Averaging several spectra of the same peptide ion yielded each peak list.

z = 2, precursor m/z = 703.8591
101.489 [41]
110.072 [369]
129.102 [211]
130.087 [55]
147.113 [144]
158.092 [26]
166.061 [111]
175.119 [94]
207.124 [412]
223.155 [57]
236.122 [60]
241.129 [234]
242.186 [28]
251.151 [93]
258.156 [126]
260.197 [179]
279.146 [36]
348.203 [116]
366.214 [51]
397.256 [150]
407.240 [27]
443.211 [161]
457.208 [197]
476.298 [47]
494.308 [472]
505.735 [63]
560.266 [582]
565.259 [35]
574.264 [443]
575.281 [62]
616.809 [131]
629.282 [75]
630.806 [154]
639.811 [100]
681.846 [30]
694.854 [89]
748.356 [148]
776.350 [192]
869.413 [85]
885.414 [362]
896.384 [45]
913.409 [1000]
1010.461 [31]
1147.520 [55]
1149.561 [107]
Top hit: TRPC[Carbamidomethyl]NFHPHLK (99%)
PTMs: carbamidomethylation on C4
Formula: C62H95N21O15S
Share of listed intensity explained: 73%
Protein match: Molybdenum cofactor biosynthesis protein B (moaB, P0AEZ9)
Position in protein: 159-169
Species: Escherichia coli
Stretches of unproven order: T1-R2, P3-N5
What each peak is: immonium H = 110.072 | y1-H2O = 129.102 | y1-NH3 = 130.087 | y1 = 147.113 | int HL-CO = 223.155 | b2-NH3 = 241.129 | y2-H2O = 242.186 | int HL = 251.151 | b2 = 258.156 | y2 = 260.197 | int PHL = 348.203 | y3 = 397.256 | b7++ = 457.208 | y4-H2O = 476.298 | y4 = 494.308 | b8++ = 505.735 | b9-H2O++ = 565.259 | b9++ = 574.264 | y9++ = 575.281 | b5 = 629.282 | b10++ = 630.806 | prec-H2O++ = 694.854 | a6 = 748.356 | b6 = 776.350 | a7 = 885.414 | b7-NH3 = 896.384 | b7 = 913.409 | b8 = 1010.461 | b9 = 1147.520 | y9 = 1149.561

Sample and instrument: Source species: Escherichia coli. Spectra were acquired by HCD fragmentation.